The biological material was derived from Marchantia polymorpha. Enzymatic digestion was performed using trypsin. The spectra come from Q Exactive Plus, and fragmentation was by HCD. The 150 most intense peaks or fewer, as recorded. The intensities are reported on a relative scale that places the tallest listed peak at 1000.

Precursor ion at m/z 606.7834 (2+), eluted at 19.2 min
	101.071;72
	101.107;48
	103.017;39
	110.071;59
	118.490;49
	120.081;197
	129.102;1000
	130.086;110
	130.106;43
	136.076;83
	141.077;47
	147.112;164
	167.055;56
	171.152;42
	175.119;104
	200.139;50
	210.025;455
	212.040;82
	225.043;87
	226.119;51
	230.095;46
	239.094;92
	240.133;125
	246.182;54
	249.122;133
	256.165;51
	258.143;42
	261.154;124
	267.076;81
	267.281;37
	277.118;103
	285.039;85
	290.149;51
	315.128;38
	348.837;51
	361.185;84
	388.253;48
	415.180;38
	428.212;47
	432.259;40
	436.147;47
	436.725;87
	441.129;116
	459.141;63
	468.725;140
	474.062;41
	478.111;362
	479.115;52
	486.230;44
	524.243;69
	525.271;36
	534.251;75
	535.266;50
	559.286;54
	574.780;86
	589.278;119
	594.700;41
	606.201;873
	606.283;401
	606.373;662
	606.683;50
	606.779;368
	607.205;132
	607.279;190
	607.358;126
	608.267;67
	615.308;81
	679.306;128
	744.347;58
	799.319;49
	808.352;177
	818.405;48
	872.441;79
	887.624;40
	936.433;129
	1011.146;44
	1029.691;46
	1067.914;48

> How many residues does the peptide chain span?
Length: 10 residues.

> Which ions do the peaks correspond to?
y1-H2O+: 129.102
prec++: 606.779
imm F: 120.081
prec++ M+1: 607.279
y7+: 808.352
y1+: 147.112
y8++: 468.725
a2+: 249.122
y8+: 936.433
y6+: 679.306
y2+: 261.154
y1-NH3+: 130.086
b2+: 277.118
y8-CH4SO++: 436.725
prec-CH4SO++: 574.780
y6-CH4SO+: 615.308
y8-CH4SO+: 872.441
b4+: 534.251
y9-H2O++: 524.243
y7-CH4SO+: 744.347
imm K: 101.107
y1-H2O+ M+1: 130.106

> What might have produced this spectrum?
FEKEAAEM[Oxidation]NK
ID confidence: near certain, 98%

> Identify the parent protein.
isoleucine--tRNA ligase (AXG93_4689s1280, A0A176WLX9), residues 42 to 51; number of other genes with the same peptide: 10.

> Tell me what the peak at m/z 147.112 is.
m/z: 147.112 | Ion: y1+ | Description: the last residue (K), charge 1+

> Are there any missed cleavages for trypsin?
The missed-cleavage count is 1, with no cut after K3.